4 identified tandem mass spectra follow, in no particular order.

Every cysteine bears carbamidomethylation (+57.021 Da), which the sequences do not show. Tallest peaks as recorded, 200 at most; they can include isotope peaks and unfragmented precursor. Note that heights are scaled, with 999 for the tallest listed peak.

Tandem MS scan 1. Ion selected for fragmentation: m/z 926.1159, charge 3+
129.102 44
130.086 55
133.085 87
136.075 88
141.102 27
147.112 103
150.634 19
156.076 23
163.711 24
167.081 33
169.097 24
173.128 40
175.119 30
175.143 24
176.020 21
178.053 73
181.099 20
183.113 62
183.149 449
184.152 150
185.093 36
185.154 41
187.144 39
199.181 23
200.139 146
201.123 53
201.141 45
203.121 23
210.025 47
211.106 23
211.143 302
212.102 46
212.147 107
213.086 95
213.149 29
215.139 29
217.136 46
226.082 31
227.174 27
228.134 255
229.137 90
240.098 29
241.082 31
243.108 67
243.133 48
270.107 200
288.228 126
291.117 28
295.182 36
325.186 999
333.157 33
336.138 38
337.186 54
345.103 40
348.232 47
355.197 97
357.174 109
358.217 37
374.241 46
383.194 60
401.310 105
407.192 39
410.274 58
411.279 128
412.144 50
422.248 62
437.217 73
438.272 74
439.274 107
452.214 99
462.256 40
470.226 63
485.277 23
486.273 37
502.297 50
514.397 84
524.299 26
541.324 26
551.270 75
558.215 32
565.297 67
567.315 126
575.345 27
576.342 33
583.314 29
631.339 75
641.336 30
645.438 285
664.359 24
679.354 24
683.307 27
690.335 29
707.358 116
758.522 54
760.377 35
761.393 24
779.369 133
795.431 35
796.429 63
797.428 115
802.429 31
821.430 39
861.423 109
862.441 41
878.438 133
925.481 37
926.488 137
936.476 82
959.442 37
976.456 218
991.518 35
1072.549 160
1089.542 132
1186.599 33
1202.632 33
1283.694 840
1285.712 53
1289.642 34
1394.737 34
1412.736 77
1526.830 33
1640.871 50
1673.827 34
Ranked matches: {"ADNQEGFMVIPDGLSLLDTEEQNLK": "90%"}
PTMs: none; Elemental formula: C119H190N30O44S; Bonds covered: 11 of 24; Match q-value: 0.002; Taxon: Mus musculus
Marked peaks: 147.112 -> y1 +K; 374.241 -> y3 +NL; 502.297 -> y4 +Q; 631.339 -> y5 +E; 760.377 -> y6 +E; 861.423 -> y7 +T; 976.456 -> y8 +D; 1089.542 -> y9 +L; 1202.632 -> y10 +L; 1289.642 -> y11 +S; 558.215 -> b5; 129.102 -> y1-18; 130.086 -> y1-17; 485.277 -> y4-17; 959.442 -> y8-17; 1072.549 -> y19-18(2+); 412.144 -> b4-17

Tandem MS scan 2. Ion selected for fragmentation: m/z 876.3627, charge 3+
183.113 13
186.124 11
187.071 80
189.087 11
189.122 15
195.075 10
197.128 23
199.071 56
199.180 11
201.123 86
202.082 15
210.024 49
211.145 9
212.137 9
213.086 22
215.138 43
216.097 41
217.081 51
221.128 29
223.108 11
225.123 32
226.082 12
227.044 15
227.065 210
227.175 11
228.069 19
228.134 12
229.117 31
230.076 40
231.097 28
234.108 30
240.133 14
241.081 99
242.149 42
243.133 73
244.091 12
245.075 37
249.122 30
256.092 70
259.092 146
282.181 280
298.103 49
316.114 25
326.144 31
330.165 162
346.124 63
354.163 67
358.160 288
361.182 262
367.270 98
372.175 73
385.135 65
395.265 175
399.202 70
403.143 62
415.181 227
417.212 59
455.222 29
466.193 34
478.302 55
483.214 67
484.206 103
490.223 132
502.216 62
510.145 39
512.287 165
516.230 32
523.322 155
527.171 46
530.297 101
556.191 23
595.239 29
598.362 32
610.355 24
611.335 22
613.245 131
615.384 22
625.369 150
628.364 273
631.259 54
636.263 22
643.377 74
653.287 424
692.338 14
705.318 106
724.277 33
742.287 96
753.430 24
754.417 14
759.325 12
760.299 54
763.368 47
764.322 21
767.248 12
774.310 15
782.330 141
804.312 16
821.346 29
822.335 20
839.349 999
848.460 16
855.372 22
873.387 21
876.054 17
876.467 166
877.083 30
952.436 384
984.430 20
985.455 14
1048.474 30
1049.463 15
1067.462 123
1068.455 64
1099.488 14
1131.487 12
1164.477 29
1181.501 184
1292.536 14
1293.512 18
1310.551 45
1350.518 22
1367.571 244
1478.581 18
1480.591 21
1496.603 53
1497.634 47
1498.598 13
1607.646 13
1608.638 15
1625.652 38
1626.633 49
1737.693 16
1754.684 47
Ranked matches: {"[Acetyl]-SDLGSEELEEEGENDLGEYEGER": "99%"}
PTMs: acetylation on the N-terminus; Elemental formula: C106H159N27O51; Bonds covered: 19 of 22; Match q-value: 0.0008; Taxon: Mus musculus
Marked peaks: 361.182 -> y3 +GER; 490.223 -> y4 +E; 653.287 -> y5 +Y; 782.330 -> y6 +E; 839.349 -> y7 +G; 952.436 -> y8 +L; 1067.462 -> y9 +D; 1181.501 -> y10 +N; 1310.551 -> y11 +E; 1367.571 -> y12 +G; 1496.603 -> y13 +E; 1625.652 -> y14 +E; 1754.684 -> y15 +E; 245.075 -> b2 +[Acetyl]-SD; 358.160 -> b3 +L; 415.181 -> b4 +G; 502.216 -> b5 +S; 631.259 -> b6 +E; 760.299 -> b7 +E; 873.387 -> b8 +L; 636.263 -> y5-17; 764.322 -> y6-18; 821.346 -> y7-18; 822.335 -> y7-17; 1049.463 -> y9-18; 1164.477 -> y10-17; 1292.536 -> y11-18; 1293.512 -> y11-17; 1478.581 -> y13-18; 1607.646 -> y14-18; 1608.638 -> y14-17; 227.065 -> b2-18; 484.206 -> b5-18; 613.245 -> b6-18; 742.287 -> b7-18; 855.372 -> b8-18; 217.081 -> a2; 330.165 -> a3; 187.071 -> int(EG); 201.123 -> int(DL-28); 202.082 -> int(ND-28); 215.138 -> int(EL-28); 216.097 -> int(EN-28); 225.123 -> int(EL-18); 226.082 -> int(EN-18); 229.117 -> int(DL); 230.076 -> int(ND); 231.097 -> int(EE-28); 241.081 -> int(EE-18); 243.133 -> int(EL); 244.091 -> int(EN); 259.092 -> int(EE); 298.103 -> int(EEG-18); 316.114 -> int(EEG); 346.124 -> int(SEE); 354.163 -> int(EEL-18); 372.175 -> int(EEL); 403.143 -> int(GSEE); 228.069 -> b2-18 isotope

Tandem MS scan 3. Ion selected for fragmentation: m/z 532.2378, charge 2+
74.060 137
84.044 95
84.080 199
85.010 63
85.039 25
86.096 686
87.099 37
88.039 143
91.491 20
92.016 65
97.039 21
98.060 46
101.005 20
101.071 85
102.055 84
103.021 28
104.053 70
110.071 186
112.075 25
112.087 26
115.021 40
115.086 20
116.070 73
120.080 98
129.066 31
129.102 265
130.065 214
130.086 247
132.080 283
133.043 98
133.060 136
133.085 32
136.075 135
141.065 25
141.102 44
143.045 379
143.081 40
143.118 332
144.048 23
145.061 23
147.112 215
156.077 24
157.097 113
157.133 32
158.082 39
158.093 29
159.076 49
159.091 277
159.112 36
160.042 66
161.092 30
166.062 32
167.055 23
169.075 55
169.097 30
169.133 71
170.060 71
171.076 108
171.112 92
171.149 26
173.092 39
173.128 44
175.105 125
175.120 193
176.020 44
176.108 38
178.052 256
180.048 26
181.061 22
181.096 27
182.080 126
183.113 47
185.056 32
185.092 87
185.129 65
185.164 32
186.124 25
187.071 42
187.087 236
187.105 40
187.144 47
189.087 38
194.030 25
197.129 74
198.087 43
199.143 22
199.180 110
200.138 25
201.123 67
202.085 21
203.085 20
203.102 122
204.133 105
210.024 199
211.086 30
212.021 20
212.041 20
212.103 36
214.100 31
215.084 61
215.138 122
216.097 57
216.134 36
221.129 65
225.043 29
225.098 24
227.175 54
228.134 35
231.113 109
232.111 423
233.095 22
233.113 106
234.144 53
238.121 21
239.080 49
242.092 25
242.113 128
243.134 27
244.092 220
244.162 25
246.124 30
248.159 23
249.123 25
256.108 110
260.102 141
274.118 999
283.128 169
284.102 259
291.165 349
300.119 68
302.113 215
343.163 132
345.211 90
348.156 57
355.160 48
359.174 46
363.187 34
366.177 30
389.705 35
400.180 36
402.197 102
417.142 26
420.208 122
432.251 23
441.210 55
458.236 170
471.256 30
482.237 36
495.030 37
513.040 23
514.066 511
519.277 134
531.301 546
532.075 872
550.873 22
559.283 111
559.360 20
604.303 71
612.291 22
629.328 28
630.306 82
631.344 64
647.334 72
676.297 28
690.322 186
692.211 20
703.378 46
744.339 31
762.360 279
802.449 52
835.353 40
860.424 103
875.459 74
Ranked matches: {"DWDQVEGSK": "99%"}
PTMs: none; Elemental formula: C45H66N12O18; Bonds covered: 7 of 8; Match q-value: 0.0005; Taxon: Mus musculus
Marked peaks: 147.112 -> y1 +K; 234.144 -> y2 +S; 291.165 -> y3 +G; 420.208 -> y4 +E; 519.277 -> y5 +V; 647.334 -> y6 +Q; 762.360 -> y7 +D; 302.113 -> b2 +DW; 417.142 -> b3 +D; 129.102 -> y1-18; 130.086 -> y1-17; 216.134 -> y2-18; 402.197 -> y4-18; 629.328 -> y6-18; 630.306 -> y6-17; 284.102 -> b2-18; 88.039 -> a1; 274.118 -> a2; 84.044 -> imm. E-18; 84.080 -> imm. K-17; 101.071 -> imm. Q; 102.055 -> imm. E; 159.091 -> imm. W

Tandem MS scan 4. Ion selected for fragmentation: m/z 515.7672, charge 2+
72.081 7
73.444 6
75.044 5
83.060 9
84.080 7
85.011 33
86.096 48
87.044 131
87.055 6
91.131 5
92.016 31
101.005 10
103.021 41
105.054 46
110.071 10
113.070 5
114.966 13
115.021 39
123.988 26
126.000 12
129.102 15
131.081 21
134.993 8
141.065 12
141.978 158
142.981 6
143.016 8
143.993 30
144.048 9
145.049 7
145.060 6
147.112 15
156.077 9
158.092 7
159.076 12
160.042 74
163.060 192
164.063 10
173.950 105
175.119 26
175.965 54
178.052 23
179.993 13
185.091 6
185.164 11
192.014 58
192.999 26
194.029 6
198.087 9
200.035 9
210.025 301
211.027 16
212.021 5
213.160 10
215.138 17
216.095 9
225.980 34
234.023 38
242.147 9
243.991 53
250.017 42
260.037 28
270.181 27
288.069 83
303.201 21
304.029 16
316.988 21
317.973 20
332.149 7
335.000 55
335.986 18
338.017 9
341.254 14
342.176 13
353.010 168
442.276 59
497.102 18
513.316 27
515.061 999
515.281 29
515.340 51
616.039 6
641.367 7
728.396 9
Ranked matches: {"ASGSSQAPGLR": "90%"}
PTMs: none; Elemental formula: C41H71N15O16; Bonds covered: 7 of 10; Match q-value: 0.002; Taxon: Mus musculus
Marked peaks: 175.119 -> y1 +R; 442.276 -> y4 +PGL; 513.316 -> y5 +A; 641.367 -> y6 +Q; 728.396 -> y7 +S; 159.076 -> b2 +AS; 216.095 -> b3 +G; 158.092 -> y1-17; 141.065 -> b2-18; 198.087 -> b3-18; 131.081 -> a2; 86.096 -> imm. L/I

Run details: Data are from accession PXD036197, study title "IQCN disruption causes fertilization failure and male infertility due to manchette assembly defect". The sample is from Mus musculus. Proteolysis: trypsin. Source instrument: Q Exactive HF. Fragment peaks have been charge-reduced to 1+ wherever their charge could be determined.